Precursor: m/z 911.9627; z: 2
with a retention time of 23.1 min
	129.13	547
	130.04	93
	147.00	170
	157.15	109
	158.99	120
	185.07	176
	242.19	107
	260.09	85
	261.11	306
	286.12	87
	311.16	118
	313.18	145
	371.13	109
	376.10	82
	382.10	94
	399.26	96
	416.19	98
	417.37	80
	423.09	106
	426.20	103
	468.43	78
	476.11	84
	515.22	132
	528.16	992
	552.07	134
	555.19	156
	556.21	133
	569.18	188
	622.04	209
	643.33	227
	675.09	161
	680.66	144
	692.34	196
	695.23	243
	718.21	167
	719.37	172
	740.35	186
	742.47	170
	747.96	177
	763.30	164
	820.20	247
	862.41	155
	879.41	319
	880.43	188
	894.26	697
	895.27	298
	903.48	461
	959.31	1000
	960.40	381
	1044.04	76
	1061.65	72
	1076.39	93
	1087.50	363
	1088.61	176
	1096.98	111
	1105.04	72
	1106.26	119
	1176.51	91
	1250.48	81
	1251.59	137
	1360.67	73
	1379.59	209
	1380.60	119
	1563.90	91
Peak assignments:
y1 147.00
y2 261.11
y3 376.10
y7 692.34
y8 763.30
y9 862.41
y10 959.31
y11 1087.50
y12 1250.48
y13 1379.59
b2 185.07
b3 286.12
b14 1360.67
y1-H2O 129.13
b5-H2O 426.20
b6-H2O 555.19
b7-H2O 718.21
a2 157.15
a5 416.19
y10 isotope 960.40
y11 isotope 1088.61
y13 isotope 1380.60
Hits:
#1 ALTGTEYKPVAAASSDNK - 99%
PTMs: none
Monoisotopic mass: 1821.9109 Da
Mass error: -0.0 ppm
Share of listed intensity explained: 39%
Order not shown by the fragments: A1-L2, G4-T5, A12-S14

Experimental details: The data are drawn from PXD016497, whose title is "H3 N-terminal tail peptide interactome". The biological source of the sample is Xenopus laevis. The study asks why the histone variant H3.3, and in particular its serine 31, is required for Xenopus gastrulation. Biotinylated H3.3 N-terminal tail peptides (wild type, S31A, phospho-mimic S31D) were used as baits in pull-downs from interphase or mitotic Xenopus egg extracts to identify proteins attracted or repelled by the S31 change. Experimental condition: material: egg extract; extract: biotinylated H3.3 N-terminal tail peptide pull-down, streptavidin beads. Digestion of the proteins employed trypsin. How were the spectra acquired? On Orbitrap Fusion, using HCD. Fragment masses are of low resolution, good to about 0.5 m/z.